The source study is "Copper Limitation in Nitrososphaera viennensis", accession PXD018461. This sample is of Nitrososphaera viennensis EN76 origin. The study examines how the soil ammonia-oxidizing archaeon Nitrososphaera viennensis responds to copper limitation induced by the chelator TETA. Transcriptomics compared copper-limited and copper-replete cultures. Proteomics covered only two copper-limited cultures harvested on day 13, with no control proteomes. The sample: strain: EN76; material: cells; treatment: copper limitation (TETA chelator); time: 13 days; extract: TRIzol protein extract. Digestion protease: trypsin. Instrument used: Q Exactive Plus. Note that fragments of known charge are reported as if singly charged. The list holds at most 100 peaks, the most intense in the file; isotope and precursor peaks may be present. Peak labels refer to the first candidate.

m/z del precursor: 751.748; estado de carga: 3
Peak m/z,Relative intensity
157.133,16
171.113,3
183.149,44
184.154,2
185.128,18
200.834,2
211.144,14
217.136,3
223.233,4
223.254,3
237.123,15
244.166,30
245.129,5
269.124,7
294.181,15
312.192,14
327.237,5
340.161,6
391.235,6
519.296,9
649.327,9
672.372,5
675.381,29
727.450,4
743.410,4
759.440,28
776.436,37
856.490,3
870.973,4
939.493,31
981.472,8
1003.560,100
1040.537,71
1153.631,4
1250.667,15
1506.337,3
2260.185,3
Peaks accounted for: y2 244.166; y3 391.235; y5 519.296; y7 675.381; y8 776.436; y9 939.493; y10 1040.537; y11 1153.631; y12 1250.667; b2 185.128; b7 759.440; b8 856.490; b9 1003.560; a2 157.133; GI internal 171.113; PI-CO internal 183.149; PI internal 211.144; PF-CO internal 217.136; PF internal 245.129; PIT-H2O internal 294.181; PIT internal 312.192; PI-CO internal 13C 184.154
Proposed peptides:
* LAGIKFEPFPITYTGVGAFPK, secure, 99%
Mods: none
Elemental formula: C111H165N23O27
Monoisotopic mass: 2252.2245 Da
Explained intensity: 86%
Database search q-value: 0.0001
From protein: RNA 2',3'-cyclic phosphodiesterase (NVIE_2576, A0A060HTK6)
Organism: Nitrososphaera viennensis
Observed mass: 2252.222 Da
Residues the ladder does not order: L1-A2, G3-E7, G15-V16, G17-A18, P20-K21